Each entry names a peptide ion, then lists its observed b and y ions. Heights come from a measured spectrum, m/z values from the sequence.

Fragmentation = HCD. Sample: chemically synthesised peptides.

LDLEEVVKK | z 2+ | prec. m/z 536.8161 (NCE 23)
147.113	17	y1
229.118	40	b2
275.208	11	y2
342.202	11	b3
374.276	7	y3
422.761	100	y7++
471.245	10	b4
473.345	9	y4
480.274	31	y8++
600.288	5	b5
602.387	23	y5
699.356	11	b6
731.430	37	y6
798.424	12	b7
844.514	59	y7
926.519	4	b8
959.541	24	y8

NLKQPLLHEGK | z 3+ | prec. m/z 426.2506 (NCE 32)
147.113	14	y1
204.134	35	y2
228.134	12	b2
235.622	30	y4++
242.648	2	b4++
291.174	10	b5++
292.164	9	y5++
333.177	42	y3
356.229	18	b3
397.232	32	y7++
470.236	86	y4
484.288	88	b4
525.309	28	y9++
581.341	14	b5
581.851	6	y10++
583.320	81	y5
694.425	7	b6
696.404	22	y6
793.457	100	y7
807.509	7	b7
921.515	3	y8

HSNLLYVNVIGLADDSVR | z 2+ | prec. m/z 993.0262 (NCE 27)
175.119	24	y1
225.098	61	b2
274.187	2	y2
339.141	27	b3
361.219	33	y3
452.225	65	b4
476.246	33	y4
565.309	100	b5
591.273	10	y5
662.310	25	y6
728.373	55	b6
775.394	12	y7
827.441	57	b7
832.416	82	y8
941.484	22	b8
945.500	63	y9
1040.552	33	b9
1044.568	24	y10
1153.636	37	b10
1158.611	80	y11
1210.658	6	b11
1257.680	73	y12
1323.742	10	b12
1394.779	6	b13
1420.743	96	y13
1509.806	10	b14
1533.827	43	y14
1624.833	6	b15
1646.911	12	y15
1760.954	25	y16
1847.986	12	y17

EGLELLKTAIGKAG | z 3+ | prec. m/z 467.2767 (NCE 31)
147.076	19	y2
187.071	14	b2
223.142	13	y5++
258.661	4	y6++
275.171	27	y3
300.155	11	b3
332.193	100	y4
373.232	57	y8++
429.198	5	b4
429.774	33	y9++
445.277	77	y5
478.277	12	b9++
486.316	65	y10++
516.314	43	y6
550.837	46	y11++
607.379	8	y12++
617.362	65	y7
635.890	13	y13++
745.457	25	y8
858.541	12	y9